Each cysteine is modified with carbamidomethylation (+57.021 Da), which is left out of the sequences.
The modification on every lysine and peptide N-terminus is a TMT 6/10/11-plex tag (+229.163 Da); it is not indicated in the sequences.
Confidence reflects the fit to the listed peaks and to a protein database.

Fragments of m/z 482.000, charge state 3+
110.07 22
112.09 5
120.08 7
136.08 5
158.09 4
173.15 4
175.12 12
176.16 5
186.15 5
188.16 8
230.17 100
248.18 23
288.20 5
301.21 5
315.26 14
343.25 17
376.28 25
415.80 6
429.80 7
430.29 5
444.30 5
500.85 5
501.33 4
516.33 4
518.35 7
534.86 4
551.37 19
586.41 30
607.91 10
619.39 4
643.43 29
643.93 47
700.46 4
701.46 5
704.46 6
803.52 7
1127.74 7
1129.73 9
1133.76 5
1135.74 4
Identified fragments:
y1+ 376.28
y3+ 586.41
y5++ 500.85
y6++ 551.37
b1+ 343.25
b2+ 444.30
b4++ 429.80
b6++ 534.86
a1+ 315.26
internal-TGK 516.33
cleaved tag 230.17
Best hit: ITGKPIK (near certain)
Molecular formula: C59[13C]12H125N12[15N]3O15; Theoretical neutral mass: 1442.9793 Da; Intensity explained: 46%; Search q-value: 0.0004; Source protein: Pigment epithelium-derived factor (SERPINF1, Q95121); Taxon: Bos taurus; Measured neutral mass: 1442.978 Da; Order not fixed by the main ion series: G3-K4, P5-I6

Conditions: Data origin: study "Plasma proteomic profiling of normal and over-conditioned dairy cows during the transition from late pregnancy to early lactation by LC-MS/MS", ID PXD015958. Sample species: Bos taurus. Sample conditions: strain: Holstein; material: blood plasma. Proteins were digested with trypsin. The peptides were measured on Q Exactive Plus.